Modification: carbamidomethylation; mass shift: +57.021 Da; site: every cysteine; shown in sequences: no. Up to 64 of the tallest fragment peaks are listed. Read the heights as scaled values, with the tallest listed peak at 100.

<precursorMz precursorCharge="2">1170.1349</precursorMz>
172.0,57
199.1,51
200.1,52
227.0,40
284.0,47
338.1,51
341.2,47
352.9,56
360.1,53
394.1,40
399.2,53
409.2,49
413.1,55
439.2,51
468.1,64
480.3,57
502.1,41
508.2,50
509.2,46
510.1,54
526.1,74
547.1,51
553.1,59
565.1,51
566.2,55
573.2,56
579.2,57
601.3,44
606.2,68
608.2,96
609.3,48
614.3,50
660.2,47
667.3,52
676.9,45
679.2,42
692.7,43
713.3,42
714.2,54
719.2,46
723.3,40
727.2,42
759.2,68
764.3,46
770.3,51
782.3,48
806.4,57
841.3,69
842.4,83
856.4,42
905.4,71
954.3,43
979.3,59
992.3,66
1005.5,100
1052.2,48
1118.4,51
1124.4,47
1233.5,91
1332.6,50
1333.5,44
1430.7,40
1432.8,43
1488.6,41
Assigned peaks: 1005.5 y9 | 1233.5 y11 | 606.2 y5 | 480.3 b5 | 1118.4 y10 | 199.1 a2 | 1332.6 y12 | 719.2 y6 | 1333.5 y12 isotope | 1488.6 y14 | 227.0 b2
Proposed sequence: ILVGPGENAGVVDLDNGLQLAFK
Match confidence: 90%
Modifications: none
Calculated mass: 2338.2533 Da
Matched intensity: 19%
Neutral mass: 2338.255 Da
Residues the ladder does not order: V3-P5, G6-A9, G10-V11, D15-G17, Q19-K23

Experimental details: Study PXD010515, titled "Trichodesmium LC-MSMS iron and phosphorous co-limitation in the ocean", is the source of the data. The sample was prepared from Trichodesmium erythraeum IMS101. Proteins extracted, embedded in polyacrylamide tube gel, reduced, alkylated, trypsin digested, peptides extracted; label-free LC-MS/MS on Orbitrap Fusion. Conditions of this sample: strain: IMS101. The protein sample was treated with trypsin for digestion. Acquisition was done on Orbitrap Fusion. Fragment masses are of low resolution, good to about 0.5 m/z.